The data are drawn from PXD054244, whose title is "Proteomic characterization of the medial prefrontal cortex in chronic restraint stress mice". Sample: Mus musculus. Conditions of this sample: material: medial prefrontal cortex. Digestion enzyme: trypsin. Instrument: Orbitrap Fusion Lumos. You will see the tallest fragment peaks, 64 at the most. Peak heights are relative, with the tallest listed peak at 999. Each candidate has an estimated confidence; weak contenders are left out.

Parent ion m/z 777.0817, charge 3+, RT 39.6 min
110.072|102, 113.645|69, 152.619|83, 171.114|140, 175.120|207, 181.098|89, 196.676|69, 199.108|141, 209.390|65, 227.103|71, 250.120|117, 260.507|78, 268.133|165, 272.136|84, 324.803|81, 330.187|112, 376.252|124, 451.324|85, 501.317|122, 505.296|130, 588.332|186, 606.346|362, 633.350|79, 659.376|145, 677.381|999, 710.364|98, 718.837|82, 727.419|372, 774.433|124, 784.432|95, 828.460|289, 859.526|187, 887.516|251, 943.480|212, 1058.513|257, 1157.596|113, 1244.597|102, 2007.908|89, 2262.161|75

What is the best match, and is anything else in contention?
(+304.21)-AETAPLPTSVDDTPEVLNR
Confidence: 99%

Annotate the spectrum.
y1 175.12
y4 501.32
y6 727.42
y7 828.46
y8 943.48
y9 1058.51
y10 1157.60
y11 1244.60
b1 376.25
b2 505.30
b3 606.35
b4 677.38
b5 774.43
b6 887.52
y2-NH3 272.14
b3-H2O 588.33
b4-H2O 659.38
a6 859.53
internal-PT-CO 171.11
internal-PT-H2O 181.10
internal-PT 199.11
internal-PE 227.10

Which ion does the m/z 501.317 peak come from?
That peak, m/z 501.317, is y4: the last 4 residues (VLNR), charge 1+.

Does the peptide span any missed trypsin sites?
The peptide contains none.